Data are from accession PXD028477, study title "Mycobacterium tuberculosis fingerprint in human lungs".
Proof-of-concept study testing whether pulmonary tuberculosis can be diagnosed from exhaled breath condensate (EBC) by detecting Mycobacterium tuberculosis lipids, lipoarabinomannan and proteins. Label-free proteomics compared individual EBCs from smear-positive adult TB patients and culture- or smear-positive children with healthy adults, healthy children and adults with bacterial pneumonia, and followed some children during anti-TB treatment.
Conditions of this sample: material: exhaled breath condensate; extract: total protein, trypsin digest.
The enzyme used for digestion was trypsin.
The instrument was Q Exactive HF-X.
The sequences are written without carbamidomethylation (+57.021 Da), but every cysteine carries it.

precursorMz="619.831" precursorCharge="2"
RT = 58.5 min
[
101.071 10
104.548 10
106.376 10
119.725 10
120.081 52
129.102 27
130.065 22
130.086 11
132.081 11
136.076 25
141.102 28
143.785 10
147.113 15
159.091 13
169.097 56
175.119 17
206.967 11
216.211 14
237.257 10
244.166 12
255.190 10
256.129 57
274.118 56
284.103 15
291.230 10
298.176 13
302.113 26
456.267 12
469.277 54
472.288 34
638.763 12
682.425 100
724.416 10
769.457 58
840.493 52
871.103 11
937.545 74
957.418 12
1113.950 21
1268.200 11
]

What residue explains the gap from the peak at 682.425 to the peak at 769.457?
The gap amounts to 87.032; the matching residue is serine (S) at residue mass 87.032.

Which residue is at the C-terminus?
Arginine, written R.

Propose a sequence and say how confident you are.
DWPASPLPSLR
Match confidence: 0.99

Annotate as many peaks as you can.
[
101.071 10 n/a
104.548 10 n/a
106.376 10 n/a
119.725 10 n/a
120.081 52 n/a
129.102 27 n/a
130.065 22 n/a
130.086 11 n/a
132.081 11 n/a
136.076 25 n/a
141.102 28 int PA-CO
143.785 10 n/a
147.113 15 n/a
159.091 13 immonium W
169.097 56 int PA
175.119 17 y1
206.967 11 n/a
216.211 14 n/a
237.257 10 n/a
244.166 12 n/a
255.190 10 n/a
256.129 57 int PAS
274.118 56 a2
284.103 15 b2-H2O
291.230 10 n/a
298.176 13 int SPL
302.113 26 b2
456.267 12 n/a
469.277 54 y9++
472.288 34 y4
638.763 12 n/a
682.425 100 y6
724.416 10 n/a
769.457 58 y7
840.493 52 y8
871.103 11 n/a
937.545 74 y9
957.418 12 n/a
1113.950 21 n/a
1268.200 11 n/a
]

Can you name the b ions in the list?
b2.

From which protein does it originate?
Uncharacterized protein Rv0493c (Rv0493c, P9WKU7, Mycobacterium tuberculosis), residues 229 to 239.

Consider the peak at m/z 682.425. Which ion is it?
m/z 682.425 is assigned as y6, that is, the last 6 residues (PLPSLR), charge 1+.

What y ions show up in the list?
y1, y4, y6, y7, y8 and y9.